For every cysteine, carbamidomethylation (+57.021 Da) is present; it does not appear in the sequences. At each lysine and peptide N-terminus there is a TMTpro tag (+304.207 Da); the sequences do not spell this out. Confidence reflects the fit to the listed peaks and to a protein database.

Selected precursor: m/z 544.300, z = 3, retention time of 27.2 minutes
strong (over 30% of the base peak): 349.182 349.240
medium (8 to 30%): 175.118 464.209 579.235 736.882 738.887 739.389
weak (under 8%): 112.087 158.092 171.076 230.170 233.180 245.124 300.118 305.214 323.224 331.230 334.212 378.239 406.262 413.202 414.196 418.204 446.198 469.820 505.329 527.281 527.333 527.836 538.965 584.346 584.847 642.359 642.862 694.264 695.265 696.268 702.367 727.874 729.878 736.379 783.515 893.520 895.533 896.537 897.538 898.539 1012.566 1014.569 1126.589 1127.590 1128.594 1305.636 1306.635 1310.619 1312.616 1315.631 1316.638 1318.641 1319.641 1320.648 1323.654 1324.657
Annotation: 349.182 (y3), 464.209 (y4), 579.235 (y5), 175.118 (y1), 158.092 (y1-NH3), 305.214 (cleaved tag), 406.262 (b1), 446.198 (y4-H2O), 694.264 (y6), 245.124 (y2-NH3), 112.087 (imm R-NH3), 505.329 (b2), 584.847 (b5++ M+1), 584.346 (b5++)
Leading candidate: TVKN[Deamidated]DN[Deamidated]SSR 0.99
Modified residues: deamidation on N4 and deamidation on N6
Elemental formula: C55[13C]14H117N15[15N]4O25
Measured neutral mass: 1629.878 Da

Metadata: Sample from Homo sapiens. The sample was digested using trypsin. Instrument: Orbitrap Exploris 480 (fragmentation by HCD).